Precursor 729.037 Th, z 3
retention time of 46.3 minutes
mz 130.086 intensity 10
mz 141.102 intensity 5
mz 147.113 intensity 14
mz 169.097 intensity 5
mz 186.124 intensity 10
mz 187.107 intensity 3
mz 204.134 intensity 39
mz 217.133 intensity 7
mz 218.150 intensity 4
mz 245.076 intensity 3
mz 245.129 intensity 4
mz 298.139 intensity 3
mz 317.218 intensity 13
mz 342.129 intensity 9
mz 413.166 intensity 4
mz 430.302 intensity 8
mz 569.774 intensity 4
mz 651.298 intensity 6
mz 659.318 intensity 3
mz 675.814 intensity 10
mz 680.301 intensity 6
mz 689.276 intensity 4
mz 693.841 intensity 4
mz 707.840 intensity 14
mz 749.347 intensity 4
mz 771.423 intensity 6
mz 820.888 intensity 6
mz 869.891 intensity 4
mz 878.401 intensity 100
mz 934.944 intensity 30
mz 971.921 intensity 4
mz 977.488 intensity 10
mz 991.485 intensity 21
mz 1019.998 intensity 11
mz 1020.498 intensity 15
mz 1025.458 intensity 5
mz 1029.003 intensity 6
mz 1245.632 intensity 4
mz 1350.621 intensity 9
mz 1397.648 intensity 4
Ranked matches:
#1 LMEREERENNLPEDILGK | high, 99%
Formula: C91H153N27O33S
Share of listed intensity explained: 77%
Backbone bonds with an ion: 9 of 17
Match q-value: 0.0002
Source protein: Disks large-associated protein 1 (Dlgap1, Q9D415)
Location: 828-845
Neutral mass: 2184.089 Da
Order taken from the database: L1-M2, E3-E5, E6-N10, P12-E13
Annotated peaks: y1 +K 147.113, y2 +G 204.134, y3 +L 317.218, y4 +I 430.302, y7 +PED 771.423, b2 +LM 245.129, b5 +ERE 659.318, b10^2+ 651.298, b11^2+ +L 707.840, b13^2+ +PE 820.888, b14^2+ +D 878.401, b15^2+ +I 934.944, b16^2+ +L 991.485, b17^2+ +G 1019.998, y1-17 130.086, y2-18 186.124, y2-17 187.107, b11-17 1397.648, b14-17^2+ 869.891, internal-ED 245.076, internal-PED 342.129, b17^2+ M+1 1020.498

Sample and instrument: Material from Mus musculus was analysed. Experimental condition: genotype: PSD95-GFP knock-in, Cre in vGAT inhibitory neurons; neuron type: inhibitory; extract: GFP nanobody pull-down of PSD95 complexes. Proteins were subjected to digestion with trypsin. Instrument: LTQ, HCD.